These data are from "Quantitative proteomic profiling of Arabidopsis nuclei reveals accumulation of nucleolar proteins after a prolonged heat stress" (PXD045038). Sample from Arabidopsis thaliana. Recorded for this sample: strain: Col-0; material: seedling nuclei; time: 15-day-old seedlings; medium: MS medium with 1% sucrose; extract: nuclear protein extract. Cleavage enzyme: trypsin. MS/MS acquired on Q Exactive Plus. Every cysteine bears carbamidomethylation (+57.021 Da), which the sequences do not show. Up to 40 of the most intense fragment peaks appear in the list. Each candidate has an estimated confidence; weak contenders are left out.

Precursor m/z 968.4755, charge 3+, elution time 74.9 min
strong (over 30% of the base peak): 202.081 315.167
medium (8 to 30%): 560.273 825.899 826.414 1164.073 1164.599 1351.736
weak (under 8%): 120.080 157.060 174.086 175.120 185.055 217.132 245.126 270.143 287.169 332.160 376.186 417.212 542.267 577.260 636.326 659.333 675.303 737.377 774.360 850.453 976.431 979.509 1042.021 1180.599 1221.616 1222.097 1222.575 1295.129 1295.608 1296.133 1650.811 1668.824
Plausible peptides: {"SNIFDPFSLDVW[+15.9949]DPFKELTSSSLSR": "75%"}
Peak annotations:
- 120.080: imm(F)
- 174.086: a2
- 175.120: y1
- 185.055: b2-17
- 202.081: b2
- 245.126: y2-17
- 287.169: a3
- 315.167: b3
- 332.160: internal-PFS
- 376.186: internal-IFD
- 560.273: internal-PFSLD
- 577.260: b5
- 636.326: y6
- 737.377: y7
- 825.899: y14-18(2+)
- 826.414: y14-17(2+)
- 850.453: y8
- 979.509: y9
- 1042.021: y18(2+)
- 1164.073: y20(2+)
- 1221.616: y21(2+)
- 1295.129: y22(2+)
- 1351.736: y12
- 1650.811: y14-18
- 1668.824: y14